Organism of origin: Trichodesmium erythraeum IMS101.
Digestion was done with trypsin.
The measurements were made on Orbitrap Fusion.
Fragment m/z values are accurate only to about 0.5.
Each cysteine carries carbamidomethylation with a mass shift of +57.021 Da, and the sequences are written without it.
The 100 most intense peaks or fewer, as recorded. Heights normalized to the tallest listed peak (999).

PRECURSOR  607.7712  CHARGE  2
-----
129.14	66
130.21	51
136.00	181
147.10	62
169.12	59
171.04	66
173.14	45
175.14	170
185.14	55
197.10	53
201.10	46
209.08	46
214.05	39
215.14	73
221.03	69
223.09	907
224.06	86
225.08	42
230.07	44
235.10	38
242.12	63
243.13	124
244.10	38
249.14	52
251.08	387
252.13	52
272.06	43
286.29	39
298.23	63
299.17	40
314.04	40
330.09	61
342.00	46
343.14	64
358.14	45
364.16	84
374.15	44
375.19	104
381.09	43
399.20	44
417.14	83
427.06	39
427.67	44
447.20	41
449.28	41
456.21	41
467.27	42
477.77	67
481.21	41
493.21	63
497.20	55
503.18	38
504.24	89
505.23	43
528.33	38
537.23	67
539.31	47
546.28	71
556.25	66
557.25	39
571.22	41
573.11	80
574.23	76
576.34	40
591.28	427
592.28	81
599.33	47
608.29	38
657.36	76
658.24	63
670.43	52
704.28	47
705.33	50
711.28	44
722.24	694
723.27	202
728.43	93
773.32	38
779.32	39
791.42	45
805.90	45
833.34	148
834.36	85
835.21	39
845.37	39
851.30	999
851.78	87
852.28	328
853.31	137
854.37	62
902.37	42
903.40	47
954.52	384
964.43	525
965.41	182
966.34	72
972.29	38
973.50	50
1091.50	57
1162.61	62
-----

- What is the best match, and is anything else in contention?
    SYIEMSEAER, very high

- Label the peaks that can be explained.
  136.00 is Imm-Y, 175.14 is y1, 223.09 is a2, 251.08 is b2, 358.14 is y3-17, 364.16 is b3, 375.19 is y3, 417.14 is y7-18^2+, 493.21 is b4, 504.24 is y4, 591.28 is y5, 592.28 is y5 isotope, 704.28 is y6-18, 711.28 is b6, 722.24 is y6, 723.27 is y6 isotope, 833.34 is y7-18, 851.30 is y7, 964.43 is y8, 965.41 is y8 isotope

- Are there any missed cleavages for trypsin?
  None were missed.

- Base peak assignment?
  The ion y7 gives the peak at m/z 851.30; it corresponds to the last 7 residues (EMSEAER), charge 1+.